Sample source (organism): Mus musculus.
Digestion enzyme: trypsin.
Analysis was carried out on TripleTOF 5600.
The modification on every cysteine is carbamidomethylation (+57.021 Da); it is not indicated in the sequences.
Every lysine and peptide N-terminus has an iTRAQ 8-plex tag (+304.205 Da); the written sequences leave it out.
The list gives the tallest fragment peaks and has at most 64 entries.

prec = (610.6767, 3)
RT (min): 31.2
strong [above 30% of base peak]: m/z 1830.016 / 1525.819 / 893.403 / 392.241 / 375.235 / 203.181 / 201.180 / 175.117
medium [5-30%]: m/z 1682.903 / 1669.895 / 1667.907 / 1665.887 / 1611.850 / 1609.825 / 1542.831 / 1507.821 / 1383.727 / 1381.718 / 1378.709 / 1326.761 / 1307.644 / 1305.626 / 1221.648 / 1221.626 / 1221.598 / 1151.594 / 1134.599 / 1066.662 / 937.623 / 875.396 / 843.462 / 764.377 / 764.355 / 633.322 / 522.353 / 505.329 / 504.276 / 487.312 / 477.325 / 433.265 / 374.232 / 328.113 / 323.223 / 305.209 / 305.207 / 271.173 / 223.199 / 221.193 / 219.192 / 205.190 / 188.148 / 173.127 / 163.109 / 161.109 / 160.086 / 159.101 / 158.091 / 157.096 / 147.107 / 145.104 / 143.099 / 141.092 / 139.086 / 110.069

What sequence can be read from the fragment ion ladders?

For precursor m/z 610.6767 and charge 3+: neutral mass 1829.008 Da.

y series, C-terminal end first, starting from the mass of water plus a proton (19.018):
y1 175.117: +156.099 = R
y3 375.235: +200.118 = a gap (could be L/I + S, or T + V, in either order)
y4 504.276: +129.041 = E
y5 633.322: +129.046 = E
y6 764.355: +131.033 = M
y7 893.403: +129.048 = E
Subtract the last y ion from the whole peptide (MH+): 936.61 = unidentified residues

The b series goes from the N-terminus, and its starting value is a proton (1.007):
b1 392.241: +391.234 = S with the terminal +304.21
b2 505.329: +113.088 = L/I
b3 937.623: +432.294 = K(+304.21)
b4 1066.662: +129.039 = E
b6 1326.761: +260.099 = a gap (could be E + M, or P + Y, in either order)
b8 1542.831: +216.070 = a gap (could be D + T, or E + S, in either order)
Between the last b ion and the whole peptide (MH+ - H2O): 269.17 = a gap (could be L/I + R, in either order)

From b 1542.831, y 375.235 and the neutral mass: 87.04 = S
From b 1542.831, y 175.117 and the neutral mass: 113.07 = L/I

The assignment is SLKEMEESIR, and calculation gives its mass as 1829.018 Da. Telling L from I takes more than these masses.

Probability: 99%
Fragment assignments:
1830.016	prec
1525.819	b8-NH3
175.117	y1
375.235	y3
893.403	y7
392.241	b1
504.276	y4
764.355	y6
1066.662	b4
158.091	y1-NH3
875.396	y7-H2O
505.329	b2
633.322	y5
1326.761	b6
937.623	b3
271.173	y2-NH3
477.325	a2
1542.831	b8
487.312	b2-H2O